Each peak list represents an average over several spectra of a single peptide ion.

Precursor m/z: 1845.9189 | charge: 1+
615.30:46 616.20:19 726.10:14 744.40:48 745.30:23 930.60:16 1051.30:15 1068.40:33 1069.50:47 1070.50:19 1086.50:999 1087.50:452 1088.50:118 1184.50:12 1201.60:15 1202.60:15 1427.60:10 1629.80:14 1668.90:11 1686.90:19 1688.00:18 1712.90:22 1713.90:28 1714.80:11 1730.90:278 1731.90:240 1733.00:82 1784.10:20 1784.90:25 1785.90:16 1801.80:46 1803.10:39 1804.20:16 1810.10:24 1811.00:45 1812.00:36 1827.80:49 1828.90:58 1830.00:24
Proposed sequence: DTTTIIDGVGEEAAIQGR
Certainty: probable, 90%
Lower-ranked matches: none found
Chemical formula: C76H128N22O31; Theoretical neutral mass: 1844.9116 Da; Matched intensity: 67%; Cleavages seen: 2 of 17; From protein: Chaperonin GroEL (groEL, P0A6F5); Protein's organism: Escherichia coli; Order not fixed by the main ion series: T2-D7, G8-R18
Fragment annotation: y11+ = 1086.50, y17+ = 1730.90, precursor-H2O+ = 1827.80, y11+ iso1 = 1087.50, y17+ iso1 = 1731.90

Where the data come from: The biological source of the sample is Escherichia coli. Precursors were fragmented using CID. Fragment masses are of low resolution, good to about 0.5 m/z.